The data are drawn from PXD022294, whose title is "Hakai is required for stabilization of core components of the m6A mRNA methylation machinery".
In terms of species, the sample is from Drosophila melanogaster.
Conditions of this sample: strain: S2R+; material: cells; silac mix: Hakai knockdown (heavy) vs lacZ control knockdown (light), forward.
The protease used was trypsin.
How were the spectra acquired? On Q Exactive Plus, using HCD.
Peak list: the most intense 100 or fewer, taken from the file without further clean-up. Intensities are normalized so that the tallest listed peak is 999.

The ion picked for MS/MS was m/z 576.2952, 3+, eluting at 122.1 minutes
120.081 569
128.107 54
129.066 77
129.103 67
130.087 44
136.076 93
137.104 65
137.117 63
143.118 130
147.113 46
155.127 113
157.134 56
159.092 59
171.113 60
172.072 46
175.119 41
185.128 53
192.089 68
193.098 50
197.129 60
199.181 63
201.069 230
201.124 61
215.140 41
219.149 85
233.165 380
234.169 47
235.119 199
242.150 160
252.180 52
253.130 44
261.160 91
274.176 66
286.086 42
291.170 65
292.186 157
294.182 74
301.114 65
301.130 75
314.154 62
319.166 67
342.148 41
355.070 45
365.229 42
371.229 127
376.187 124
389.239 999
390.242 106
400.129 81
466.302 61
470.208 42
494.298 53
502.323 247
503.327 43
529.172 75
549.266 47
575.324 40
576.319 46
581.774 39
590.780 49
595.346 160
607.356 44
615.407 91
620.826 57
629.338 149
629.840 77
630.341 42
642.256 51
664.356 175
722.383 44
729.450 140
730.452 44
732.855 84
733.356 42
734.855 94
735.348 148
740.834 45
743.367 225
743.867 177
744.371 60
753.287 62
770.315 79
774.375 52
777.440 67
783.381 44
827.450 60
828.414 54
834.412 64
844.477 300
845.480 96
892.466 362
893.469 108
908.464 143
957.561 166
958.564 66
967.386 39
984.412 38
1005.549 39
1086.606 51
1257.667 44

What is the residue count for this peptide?
15 residues.

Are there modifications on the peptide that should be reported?
Yes, record N-ethylmaleimide on C4 and a heavy SILAC label on K15.

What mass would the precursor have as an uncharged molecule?
Multiplying (m/z − 1.00728) by 3 gives a neutral mass of 1725.864 Da.

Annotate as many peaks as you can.
155.13: y1 +K[+8.0142]
292.19: y2 +H
389.24: y3 +P
502.32: y4 +L
615.41: y5 +L
729.45: y6 +N
365.23: y6^2
844.48: y7 +D
957.56: y8 +L
1086.61: y9 +E
1257.67: y11 +GN
629.34: y11^2
743.37: y12^2 +C[+125.0477]
828.41: y14^2 +GL
129.07: b2 +AG
242.15: b3 +L
470.21: b4 +C[+125.0477]
770.32: b7 +GNE
137.12: y1-18
274.18: y2-18
371.23: y3-18
827.45: y7-17
620.83: y11-17^2
734.86: y12-17^2
753.29: b7-17
301.11: int GNE
400.13: int C[+125.0477]GN
529.17: int C[+125.0477]GNE
390.24: y3 isotope
503.33: y4 isotope
629.84: y11^2 isotope
630.34: y11^2 2nd isotope
730.45: y6 isotope
743.87: y12^2 isotope
744.37: y12^2 2nd isotope
845.48: y7 isotope
958.56: y8 isotope

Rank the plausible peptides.
AGLC[+125.0477]GNELDNLLPHK[+8.0142]
Confidence: firm

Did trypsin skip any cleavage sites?
It has none.